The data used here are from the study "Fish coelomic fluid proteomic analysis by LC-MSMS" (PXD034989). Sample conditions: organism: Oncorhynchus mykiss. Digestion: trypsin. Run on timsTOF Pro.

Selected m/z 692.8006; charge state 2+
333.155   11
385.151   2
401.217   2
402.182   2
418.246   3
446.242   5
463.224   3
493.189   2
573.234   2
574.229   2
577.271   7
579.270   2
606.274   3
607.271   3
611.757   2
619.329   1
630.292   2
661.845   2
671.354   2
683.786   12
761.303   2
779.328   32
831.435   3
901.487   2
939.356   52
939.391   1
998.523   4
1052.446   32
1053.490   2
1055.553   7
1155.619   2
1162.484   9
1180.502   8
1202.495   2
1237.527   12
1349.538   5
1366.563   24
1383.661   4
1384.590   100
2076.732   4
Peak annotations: 463.22 (y4), 577.27 (y5 +N), 779.33 (y7 +SD), 939.36 (y8 +C[+57.0215]), 1052.45 (y9 +L), 1180.50 (y10 +Q), 1237.53 (y11 +G), 333.16 (b3 +FGQ), 446.24 (b4 +L), 606.27 (b5 +C[+57.0215]), 1162.48 (y10-H2O), 418.25 (a4), 683.79 (precursor-H2O²⁺), 1384.59 (precursor), 402.18 (QLC[+57.0215] internal)
Suggested sequence: FGQLC[+57.0215]SDNSSNR
Confidence: 0.99
Next best: none
Precursor mass error: +2.1 ppm; Intensity explained: 77%; Bonds covered: 7 of 11; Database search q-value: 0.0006